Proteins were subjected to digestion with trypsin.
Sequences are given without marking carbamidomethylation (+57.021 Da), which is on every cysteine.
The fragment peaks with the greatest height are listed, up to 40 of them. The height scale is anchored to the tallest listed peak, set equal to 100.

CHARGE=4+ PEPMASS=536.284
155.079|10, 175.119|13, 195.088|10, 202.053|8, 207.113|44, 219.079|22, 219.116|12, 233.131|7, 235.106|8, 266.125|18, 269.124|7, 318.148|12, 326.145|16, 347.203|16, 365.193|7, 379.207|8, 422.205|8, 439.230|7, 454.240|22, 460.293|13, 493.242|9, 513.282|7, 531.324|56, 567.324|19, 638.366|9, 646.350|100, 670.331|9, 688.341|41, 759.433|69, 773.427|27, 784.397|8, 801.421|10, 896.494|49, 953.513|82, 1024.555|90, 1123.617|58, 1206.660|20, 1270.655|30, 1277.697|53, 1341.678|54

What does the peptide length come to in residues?
Residues: 21.

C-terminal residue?
R (arginine).

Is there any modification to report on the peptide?
Yes; oxidation on M10.

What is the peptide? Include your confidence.
AYKPGNGLAM(ox)VAGHIDALTAR
Chance of being right: 0.99

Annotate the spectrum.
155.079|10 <?>, 175.119|13 <y1>, 195.088|10 <GH internal>, 202.053|8 <?>, 207.113|44 <a2>, 219.079|22 <AM(ox) internal>, 219.116|12 <?>, 233.131|7 <?>, 235.106|8 <b2>, 266.125|18 <AGH internal>, 269.124|7 <PGN internal>, 318.148|12 <AM(ox)V internal>, 326.145|16 <PGNG internal>, 347.203|16 <y3>, 365.193|7 <VAGH internal>, 379.207|8 <AGHI internal>, 422.205|8 <?>, 439.230|7 <PGNGL internal>, 454.240|22 <?>, 460.293|13 <y4>, 493.242|9 <?>, 513.282|7 <?>, 531.324|56 <y5>, 567.324|19 <?>, 638.366|9 <?>, 646.350|100 <y6>, 670.331|9 <b7-H2O>, 688.341|41 <b7>, 759.433|69 <y7>, 773.427|27 <a8>, 784.397|8 <b8-NH3>, 801.421|10 <b8>, 896.494|49 <y8>, 953.513|82 <y9>, 1024.555|90 <y10>, 1123.617|58 <y11>, 1206.660|20 <y12-CH4SO>, 1270.655|30 <y12>, 1277.697|53 <y13-CH4SO>, 1341.678|54 <y13>

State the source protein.
Vacuolar aminopeptidase 1 (SMACR_04402, A0A8S8ZKZ4), residues 127 to 147.